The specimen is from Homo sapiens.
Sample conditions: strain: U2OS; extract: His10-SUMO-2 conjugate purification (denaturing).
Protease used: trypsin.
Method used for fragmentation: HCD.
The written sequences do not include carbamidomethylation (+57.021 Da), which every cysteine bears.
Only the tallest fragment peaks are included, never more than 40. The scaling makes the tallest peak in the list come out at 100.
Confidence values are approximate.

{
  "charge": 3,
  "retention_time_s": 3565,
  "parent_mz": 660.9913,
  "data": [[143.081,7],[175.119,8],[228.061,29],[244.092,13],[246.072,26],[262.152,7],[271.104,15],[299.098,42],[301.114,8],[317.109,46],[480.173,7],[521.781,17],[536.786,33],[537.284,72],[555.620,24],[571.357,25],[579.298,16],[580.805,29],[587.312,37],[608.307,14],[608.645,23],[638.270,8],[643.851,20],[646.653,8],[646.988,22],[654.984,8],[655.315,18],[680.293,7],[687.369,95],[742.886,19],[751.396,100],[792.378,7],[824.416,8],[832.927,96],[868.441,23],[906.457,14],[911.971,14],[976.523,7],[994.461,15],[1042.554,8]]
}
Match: [Carbamyl]-DSAYQSITHYRPVSASR
Certainty: almost certain, 99%
Modified residues: carbamylation on the N-terminus
Chemical formula: C84H129N27O29
Calculated monoisotopic mass: 1979.9450 Da
Mass error: +3.6 ppm
Source protein: Emerin (EMD, P50402)
Residues: 158-174
Protein's organism: Homo sapiens
Measured neutral mass: 1979.952 Da
Residues whose order the peaks leave open: H9-A15
Fragment matches: y(1)+ (175.119), y(2)+ (262.152), y(9)++ (536.786), y(10)++ (587.312), y(11)++ (643.851), y(12)++ (687.369), y(13)++ (751.396), y(14)++ (832.927), y(14)+++ (555.620), y(15)++ (868.441), y(15)+++ (579.298), y(16)++ (911.971), y(16)+++ (608.307), b(2)+ (246.072), b(3)+ (317.109), b(4)+ (480.173), y(13)-NH3++ (742.886), y(14)-NH3++ (824.416), b(2)-H2O+ (228.061), b(3)-H2O+ (299.098), parent-H2O+++ (654.984), parent-NH3+++ (655.315), y(16)+++ isotope (608.645)